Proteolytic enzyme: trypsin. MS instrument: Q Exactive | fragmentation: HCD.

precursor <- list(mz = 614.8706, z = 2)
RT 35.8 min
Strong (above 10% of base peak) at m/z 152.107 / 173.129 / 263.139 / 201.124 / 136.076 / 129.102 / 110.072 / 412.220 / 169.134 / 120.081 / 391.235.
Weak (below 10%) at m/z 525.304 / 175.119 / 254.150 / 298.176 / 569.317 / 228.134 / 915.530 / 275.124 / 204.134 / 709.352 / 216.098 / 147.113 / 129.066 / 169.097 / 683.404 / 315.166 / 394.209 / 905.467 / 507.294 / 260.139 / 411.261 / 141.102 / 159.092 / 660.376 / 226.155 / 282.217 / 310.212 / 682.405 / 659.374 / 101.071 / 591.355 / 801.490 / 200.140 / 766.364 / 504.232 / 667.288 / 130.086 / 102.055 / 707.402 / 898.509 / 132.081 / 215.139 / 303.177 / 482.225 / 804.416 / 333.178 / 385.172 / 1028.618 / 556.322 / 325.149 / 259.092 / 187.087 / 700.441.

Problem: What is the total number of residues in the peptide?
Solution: Number of residues: 10.

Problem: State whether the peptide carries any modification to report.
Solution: Yes, record crotonylation on K6.

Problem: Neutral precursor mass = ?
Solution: (m/z − 1.00728) × 2 = 1227.727 Da.

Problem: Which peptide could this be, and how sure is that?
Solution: SLINTK(+68.03)IKPF
Posterior probability: 90%
Other possibilities: nothing close

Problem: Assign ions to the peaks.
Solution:
| m/z | ion |
|---|---|
| 120.081 | F immonium |
| 173.129 | a2 |
| 201.124 | b2 |
| 263.139 | y2 |
| 391.235 | y3 |
| 394.209 | int(NTK(+68.03)-H2O) |
| 411.261 | int(TK(+68.03)I) |
| 412.220 | int(NTK(+68.03)) |
| 525.304 | int(INTK(+68.03)) |
| 700.441 | y5 |
| 801.490 | y6 |
| 898.509 | y7-NH3 |
| 915.530 | y7 |
| 1028.618 | y8 |

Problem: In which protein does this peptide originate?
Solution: Alkyl hydroperoxide reductase C (ahpC, P0AE10), residues 2 to 11.